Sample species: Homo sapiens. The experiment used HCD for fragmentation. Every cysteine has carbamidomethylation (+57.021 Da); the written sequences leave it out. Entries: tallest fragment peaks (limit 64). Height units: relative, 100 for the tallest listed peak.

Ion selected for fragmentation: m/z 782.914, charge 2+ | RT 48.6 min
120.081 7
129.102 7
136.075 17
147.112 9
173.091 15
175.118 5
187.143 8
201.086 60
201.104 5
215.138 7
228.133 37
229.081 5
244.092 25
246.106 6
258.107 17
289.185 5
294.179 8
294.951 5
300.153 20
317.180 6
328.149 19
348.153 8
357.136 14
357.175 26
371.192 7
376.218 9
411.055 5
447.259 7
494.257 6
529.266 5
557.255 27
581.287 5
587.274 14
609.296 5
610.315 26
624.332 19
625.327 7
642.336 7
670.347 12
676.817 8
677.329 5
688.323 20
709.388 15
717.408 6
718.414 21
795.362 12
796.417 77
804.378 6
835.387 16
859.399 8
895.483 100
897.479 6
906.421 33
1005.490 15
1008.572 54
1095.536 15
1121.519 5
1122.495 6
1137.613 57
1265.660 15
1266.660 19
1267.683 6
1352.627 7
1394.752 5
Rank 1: AEVQEIVSVYASAAK
Reliability: firm
Mods: none; Formula: C69H113N17O24; Calculated mass: 1563.8144 Da; Protein: Protein sel-1 homolog 3 (SEL1L3, Q68CR1); Residues: 452-466; Measured neutral mass: 1563.813 Da
Explained peaks: y1-H2O (129.102), immonium Y (136.075), y1 (147.112), a2 (173.091), b2 (201.086), int. VQ (228.133), int. QE (258.107), y3 (289.185), b3 (300.153), int. EVQ (357.175), int. QEI (371.192), y4 (376.218), y5 (447.259), b5 (557.255), y6 (610.315), y12-H2O++ (624.332), b6 (670.347), y7 (709.388), y8 (796.417), y9 (895.483), y10 (1008.572), y11 (1137.613), y12 (1265.660), y12 isotope (1266.660)